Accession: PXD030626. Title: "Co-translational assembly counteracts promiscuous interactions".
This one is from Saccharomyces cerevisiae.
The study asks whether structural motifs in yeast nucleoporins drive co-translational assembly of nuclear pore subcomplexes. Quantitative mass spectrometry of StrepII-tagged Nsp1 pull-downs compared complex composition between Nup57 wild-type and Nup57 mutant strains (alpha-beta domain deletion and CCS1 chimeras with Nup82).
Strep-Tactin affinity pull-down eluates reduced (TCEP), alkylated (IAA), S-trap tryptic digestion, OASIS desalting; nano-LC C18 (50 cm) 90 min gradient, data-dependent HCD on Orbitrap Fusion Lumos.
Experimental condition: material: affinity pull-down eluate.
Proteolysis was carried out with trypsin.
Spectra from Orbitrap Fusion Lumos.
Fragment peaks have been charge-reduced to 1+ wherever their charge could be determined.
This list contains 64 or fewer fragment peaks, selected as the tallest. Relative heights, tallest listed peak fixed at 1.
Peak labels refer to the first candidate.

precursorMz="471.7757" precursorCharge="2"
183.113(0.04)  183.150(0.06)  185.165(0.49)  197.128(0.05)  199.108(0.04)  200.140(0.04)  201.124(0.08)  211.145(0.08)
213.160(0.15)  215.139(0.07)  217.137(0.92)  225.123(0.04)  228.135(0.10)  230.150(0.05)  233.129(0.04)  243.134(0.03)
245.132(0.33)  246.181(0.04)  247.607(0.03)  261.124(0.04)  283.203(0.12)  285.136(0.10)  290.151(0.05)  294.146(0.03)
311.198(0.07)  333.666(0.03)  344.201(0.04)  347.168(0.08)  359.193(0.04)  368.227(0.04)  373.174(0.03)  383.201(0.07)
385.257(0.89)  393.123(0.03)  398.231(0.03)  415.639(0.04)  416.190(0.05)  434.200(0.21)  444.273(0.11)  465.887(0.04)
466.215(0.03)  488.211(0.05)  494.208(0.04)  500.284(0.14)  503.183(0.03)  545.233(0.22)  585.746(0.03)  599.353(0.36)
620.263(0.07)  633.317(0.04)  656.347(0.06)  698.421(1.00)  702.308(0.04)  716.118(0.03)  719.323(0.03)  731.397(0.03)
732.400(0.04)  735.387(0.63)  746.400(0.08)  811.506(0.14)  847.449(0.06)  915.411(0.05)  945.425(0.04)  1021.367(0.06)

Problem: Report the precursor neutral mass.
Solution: 941.537 Da = 2 × (m/z − 1.00728).

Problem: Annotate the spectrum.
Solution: 183.15 internal-PL-CO, 185.17 internal-IV-CO, 211.15 internal-PL, 213.16 internal-IV, 217.14 a(2), 245.13 b(2), 344.20 b(3), 368.23 y(3)-NH3, 385.26 y(3), 500.28 y(4), 599.35 y(5), 698.42 y(6), 811.51 y(7)

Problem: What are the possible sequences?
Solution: MIVVDPLR (confident)

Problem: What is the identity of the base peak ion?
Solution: m/z 698.421 is labelled y(6), which refers to the last 6 residues (VVDPLR), charge 1+.

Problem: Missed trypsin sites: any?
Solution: Zero missed sites.